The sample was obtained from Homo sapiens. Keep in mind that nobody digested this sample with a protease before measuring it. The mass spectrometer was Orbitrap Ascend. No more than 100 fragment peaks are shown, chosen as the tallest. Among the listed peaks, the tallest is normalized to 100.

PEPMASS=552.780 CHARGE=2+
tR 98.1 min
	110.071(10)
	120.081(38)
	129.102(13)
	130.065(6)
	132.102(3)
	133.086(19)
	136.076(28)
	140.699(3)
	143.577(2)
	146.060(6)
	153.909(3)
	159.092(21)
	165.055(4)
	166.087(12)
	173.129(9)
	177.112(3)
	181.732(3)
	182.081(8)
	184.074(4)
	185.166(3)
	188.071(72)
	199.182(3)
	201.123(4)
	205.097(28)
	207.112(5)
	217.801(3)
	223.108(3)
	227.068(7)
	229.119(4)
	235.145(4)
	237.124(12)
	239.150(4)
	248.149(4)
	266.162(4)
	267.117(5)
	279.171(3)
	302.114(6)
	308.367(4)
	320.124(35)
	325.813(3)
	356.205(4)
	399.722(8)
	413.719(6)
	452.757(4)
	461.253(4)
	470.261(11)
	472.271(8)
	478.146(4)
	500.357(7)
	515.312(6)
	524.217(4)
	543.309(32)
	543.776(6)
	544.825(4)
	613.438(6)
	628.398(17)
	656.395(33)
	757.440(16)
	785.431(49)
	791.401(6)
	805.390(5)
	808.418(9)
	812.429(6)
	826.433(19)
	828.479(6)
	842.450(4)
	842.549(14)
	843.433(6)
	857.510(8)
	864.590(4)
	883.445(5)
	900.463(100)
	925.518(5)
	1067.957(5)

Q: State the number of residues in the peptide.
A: 9 residues long.

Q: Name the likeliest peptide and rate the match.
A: RAMLAIEDW [secure, 99%]

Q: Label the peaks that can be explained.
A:
205.097 y1
320.124 y2
472.271 b4
543.309 b5
656.395 b6
785.431 b7
900.463 b8
302.114 y2-H2O
515.312 a5
628.398 a6
757.440 a7
543.776 prec-H2O 2+
159.092 Imm-W

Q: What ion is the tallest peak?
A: m/z 900.463 is identified as b8, representing the first 8 residues (RAMLAIED), charge 1+.

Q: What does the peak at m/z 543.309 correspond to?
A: m/z 543.309 is identified as b5, representing the first 5 residues (RAMLA), charge 1+.